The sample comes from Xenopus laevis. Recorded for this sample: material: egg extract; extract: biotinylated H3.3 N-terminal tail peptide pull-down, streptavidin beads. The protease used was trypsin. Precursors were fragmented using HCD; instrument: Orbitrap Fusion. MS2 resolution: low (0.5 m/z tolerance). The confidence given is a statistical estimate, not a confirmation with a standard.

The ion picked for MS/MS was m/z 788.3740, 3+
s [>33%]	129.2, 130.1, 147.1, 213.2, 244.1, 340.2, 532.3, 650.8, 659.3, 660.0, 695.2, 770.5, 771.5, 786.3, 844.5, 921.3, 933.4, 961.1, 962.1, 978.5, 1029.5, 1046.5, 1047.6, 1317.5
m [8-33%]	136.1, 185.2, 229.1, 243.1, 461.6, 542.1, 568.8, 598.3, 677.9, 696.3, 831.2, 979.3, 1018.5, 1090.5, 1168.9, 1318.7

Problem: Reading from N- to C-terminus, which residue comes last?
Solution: Lysine (K)

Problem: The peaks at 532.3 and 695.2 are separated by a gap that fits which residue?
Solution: Difference 162.9, in line with tyrosine (Y) (residue mass 163.1).

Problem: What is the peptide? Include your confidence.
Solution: NNGHSLYFLPNQGPEYGQAEK [firm, 99%]

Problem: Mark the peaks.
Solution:
  129.2 y1-H2O+
  136.1 imm(Y)
  147.1 y1+
  229.1 b2+
  461.6 y8++
  532.3 y5+
  659.3 y12++
  695.2 y6+
  770.5 b14++
  786.3 b7+
  921.3 y8+
  933.4 b8+
  978.5 y9+
  1029.5 b9-NH3+
  1046.5 b9+
  1047.6 b9+ isotope
  1317.5 y12+
  1318.7 y12+ isotope

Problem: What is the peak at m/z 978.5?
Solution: The peak at m/z 978.5 is y9+: the last 9 residues (GPEYGQAEK), charge 1+.